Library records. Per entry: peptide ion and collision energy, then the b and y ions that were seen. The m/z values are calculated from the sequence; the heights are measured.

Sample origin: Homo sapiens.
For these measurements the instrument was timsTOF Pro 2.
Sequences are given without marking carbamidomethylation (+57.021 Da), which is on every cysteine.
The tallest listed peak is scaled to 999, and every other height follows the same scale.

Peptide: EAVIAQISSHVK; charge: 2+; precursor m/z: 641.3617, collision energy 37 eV
201.087 248 b2
300.155 306 b3
383.240 288 y3
413.239 625 b4
470.272 270 y4
484.277 257 b5
557.304 369 y5
612.335 481 b6
670.388 382 y6
798.447 567 y7
869.484 999 y8
982.568 428 y9
1081.636 391 y10

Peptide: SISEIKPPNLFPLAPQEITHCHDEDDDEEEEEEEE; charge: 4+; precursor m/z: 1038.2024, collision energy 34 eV
406.146 839 y3
530.282 389 b5
535.188 679 y4
540.308 999 b10++
613.843 946 b11++
658.377 755 b6
1038.572 381 b19++
1079.609 808 b10
1226.678 275 b11
1321.975 442 y21++

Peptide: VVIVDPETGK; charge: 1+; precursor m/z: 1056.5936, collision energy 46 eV
526.324 608 b5
531.277 724 y5
646.304 916 y6
853.467 766 b8
957.525 999 y9

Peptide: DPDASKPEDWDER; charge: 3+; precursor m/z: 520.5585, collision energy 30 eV
304.162 323 y2
328.114 410 b3
419.188 191 y3
473.699 713 y7++
537.746 655 y8++
581.262 634 y9++
605.268 381 y4
616.781 742 y10++
674.294 402 y11++
720.295 311 y5
849.337 352 y6
946.390 999 y7
1074.485 381 y8
1232.554 639 y10

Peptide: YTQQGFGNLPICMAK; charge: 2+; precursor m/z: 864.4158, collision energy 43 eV
393.177 264 b3
509.221 501 y4
521.235 261 b4
578.257 226 b5
622.305 350 y5
719.358 999 y6
725.325 207 b6
782.347 127 b7
832.442 283 y7
896.390 164 b8
946.485 318 y8
1003.506 382 y9
1009.474 89 b9
1150.575 242 y10
1207.596 248 y11
1335.655 121 y12

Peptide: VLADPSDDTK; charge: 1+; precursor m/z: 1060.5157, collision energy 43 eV
478.214 889 y4
662.299 801 y6
813.362 977 b8
848.363 472 y8
914.410 999 b9

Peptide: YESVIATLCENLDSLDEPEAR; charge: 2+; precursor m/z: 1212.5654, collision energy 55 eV
246.156 72 y2
293.113 309 b2
380.145 179 b3
472.251 850 y4
479.214 488 b4
592.298 538 b5
601.294 633 y5
663.335 999 b6
716.321 732 y6
764.383 492 b7
829.405 625 y7
877.467 435 b8
916.437 400 y8
1031.464 659 y9
1037.497 278 b9
1144.548 381 y10
1166.540 46 b10
1258.591 427 y11
1280.583 305 b11
1387.634 389 y12
1508.694 195 b13
1547.664 46 y13
1660.748 95 y14